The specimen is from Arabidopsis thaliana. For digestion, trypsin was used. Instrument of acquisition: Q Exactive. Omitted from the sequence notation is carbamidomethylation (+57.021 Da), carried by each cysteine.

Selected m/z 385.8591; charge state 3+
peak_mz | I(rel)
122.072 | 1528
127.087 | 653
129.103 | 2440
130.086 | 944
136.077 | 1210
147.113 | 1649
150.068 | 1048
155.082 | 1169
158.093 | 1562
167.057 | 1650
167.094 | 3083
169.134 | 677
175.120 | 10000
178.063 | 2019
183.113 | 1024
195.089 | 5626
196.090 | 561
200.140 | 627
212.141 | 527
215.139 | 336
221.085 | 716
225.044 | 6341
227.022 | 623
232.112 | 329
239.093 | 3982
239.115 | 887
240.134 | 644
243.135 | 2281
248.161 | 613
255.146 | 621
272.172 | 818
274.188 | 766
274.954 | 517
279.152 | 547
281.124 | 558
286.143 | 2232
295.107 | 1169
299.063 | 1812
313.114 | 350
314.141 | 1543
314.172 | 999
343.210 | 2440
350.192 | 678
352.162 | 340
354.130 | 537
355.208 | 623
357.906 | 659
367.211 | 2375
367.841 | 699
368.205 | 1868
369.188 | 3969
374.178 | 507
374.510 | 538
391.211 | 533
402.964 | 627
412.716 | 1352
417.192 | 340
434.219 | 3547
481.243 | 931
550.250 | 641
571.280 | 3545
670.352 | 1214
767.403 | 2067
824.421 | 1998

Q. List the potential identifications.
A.
1) GHHGPVHCVR	0.99

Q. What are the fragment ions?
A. 127.087 internal GP-CO, 155.082 internal GP, 158.093 y1-NH3, 167.094 a2, 175.120 y1, 195.089 b2, 196.090 b2 isotope, 274.188 y2, 286.143 y4^2+, 314.141 b3-H2O, 391.211 internal HGPV, 412.716 y7^2+, 417.192 y3-NH3, 434.219 y3, 481.243 y8^2+, 571.280 y4, 670.352 y5, 767.403 y6, 824.421 y7

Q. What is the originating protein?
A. Serine-threonine kinase receptor-associated protein (At1g52730, Q9SSS7), residues 268 to 277 (other genes whose proteins hold it: 4).

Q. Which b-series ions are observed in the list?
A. b2.